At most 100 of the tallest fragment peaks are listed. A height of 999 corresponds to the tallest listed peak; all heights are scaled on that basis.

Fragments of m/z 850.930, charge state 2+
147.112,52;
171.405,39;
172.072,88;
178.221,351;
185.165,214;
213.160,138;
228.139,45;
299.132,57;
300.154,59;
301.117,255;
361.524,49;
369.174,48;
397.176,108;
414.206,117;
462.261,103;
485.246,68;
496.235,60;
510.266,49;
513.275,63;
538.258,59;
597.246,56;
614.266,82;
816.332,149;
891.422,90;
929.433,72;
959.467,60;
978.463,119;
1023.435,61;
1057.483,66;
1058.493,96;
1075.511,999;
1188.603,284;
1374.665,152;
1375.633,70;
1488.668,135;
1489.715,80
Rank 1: VLNGELPSNWESDLK - 99%
Elemental formula: C75H117N19O26
Explained intensity: 66%
Backbone bonds with an ion: 8 of 14
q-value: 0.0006
Protein: Uncharacterized protein (I4F81_011448, A0ACC3CFC2)
Stretches of unproven order: V1-L2, G4-E5, N9-E11, S12-L14
Ion assignments:
147.112 y1
172.072 int. NG
185.165 a2
213.160 b2
300.154 int. GEL
301.117 int. NGE
462.261 y4
496.235 b5-NH3
513.275 b5
538.258 y9²⁺
891.422 y7
978.463 y8
1057.483 y9-H2O
1058.493 y9-NH3
1075.511 y9
1188.603 y10
1374.665 y12
1488.668 y13

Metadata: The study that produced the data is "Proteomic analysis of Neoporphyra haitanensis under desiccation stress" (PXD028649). Organism of origin: Pyropia haitanensis. Digestion enzyme: trypsin. Fragmentation was carried out by HCD, with Orbitrap Fusion Lumos as the instrument.